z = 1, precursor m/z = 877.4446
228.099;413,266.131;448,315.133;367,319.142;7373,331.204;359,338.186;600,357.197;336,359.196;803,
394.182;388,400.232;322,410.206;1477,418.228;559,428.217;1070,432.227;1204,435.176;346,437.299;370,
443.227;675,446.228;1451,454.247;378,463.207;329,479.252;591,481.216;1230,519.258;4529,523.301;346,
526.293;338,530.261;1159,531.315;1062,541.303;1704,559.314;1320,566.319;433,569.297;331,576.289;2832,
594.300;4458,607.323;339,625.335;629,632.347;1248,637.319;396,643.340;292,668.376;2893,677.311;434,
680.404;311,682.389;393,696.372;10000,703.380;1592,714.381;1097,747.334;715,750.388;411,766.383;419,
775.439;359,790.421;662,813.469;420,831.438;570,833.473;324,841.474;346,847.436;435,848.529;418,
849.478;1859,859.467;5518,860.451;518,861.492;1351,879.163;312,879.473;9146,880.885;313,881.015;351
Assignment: SSAISLHY, confident, 99%
Modifications: none; Elemental formula: C39H60N10O13; Precursor error: +3.6 ppm; Share of listed intensity explained: 46%; Cleavages seen: 7 of 7; Species: Homo sapiens; Order taken from the database: none
Fragment annotation:
* 319.142 = y2
* 331.204 = a4
* 338.186 = int SLH
* 359.196 = b4
* 418.228 = a5
* 428.217 = b5-H2O
* 432.227 = y3
* 446.228 = b5
* 519.258 = y4
* 531.315 = a6
* 541.303 = b6-H2O
* 559.314 = b6
* 632.347 = y5
* 668.376 = a7
* 696.372 = b7
* 703.380 = y6
* 790.421 = y7

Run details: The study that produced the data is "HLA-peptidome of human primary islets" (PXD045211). Organism of origin: Homo sapiens. The sample: material: pancreatic islets; clinical group: non-diabetic donor; treatment: none (untreated); extract: HLA class I-bound peptides (W6/32 immunoprecipitation). Digestion: none; peptides measured without protease treatment. Spectra were acquired on timsTOF SCP.